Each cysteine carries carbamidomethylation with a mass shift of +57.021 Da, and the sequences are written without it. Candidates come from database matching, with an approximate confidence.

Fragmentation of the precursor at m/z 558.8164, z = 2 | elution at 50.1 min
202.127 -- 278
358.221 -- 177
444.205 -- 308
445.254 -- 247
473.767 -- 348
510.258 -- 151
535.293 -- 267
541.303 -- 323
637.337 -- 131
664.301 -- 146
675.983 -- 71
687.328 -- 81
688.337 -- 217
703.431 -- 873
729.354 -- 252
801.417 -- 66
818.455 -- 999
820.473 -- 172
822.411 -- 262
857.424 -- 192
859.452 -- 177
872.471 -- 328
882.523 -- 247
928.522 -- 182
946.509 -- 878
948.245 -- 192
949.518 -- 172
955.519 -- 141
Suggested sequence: GLGADLSDKIK, 0.99
Elemental formula: C48H85N13O17
Calculated monoisotopic mass: 1115.6186 Da
Matched intensity: 55%
Protein's organism: Flavobacterium johnsoniae
Peptide ends: one end was not made by the enzyme
Residues the ladder does not order: G1-L2, L6-D8, I10-K11
Assignments:
y6	703.431
y7 +D	818.455
y8^2+ +A	445.254
y9 +G	946.509
y9^2+	473.767
b8	729.354
b9 +K	857.424
y7-NH3	801.417
y8-NH3	872.471
y9-H2O	928.522

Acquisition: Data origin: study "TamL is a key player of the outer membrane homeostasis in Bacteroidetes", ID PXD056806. organism=Flavobacterium johnsoniae. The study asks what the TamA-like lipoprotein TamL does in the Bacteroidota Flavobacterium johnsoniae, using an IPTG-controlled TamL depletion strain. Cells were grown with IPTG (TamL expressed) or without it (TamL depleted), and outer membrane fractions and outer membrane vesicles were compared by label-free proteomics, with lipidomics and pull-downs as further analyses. Conditions of this sample: medium: CYE medium. Protease: trypsin. Instrument = timsTOF Pro.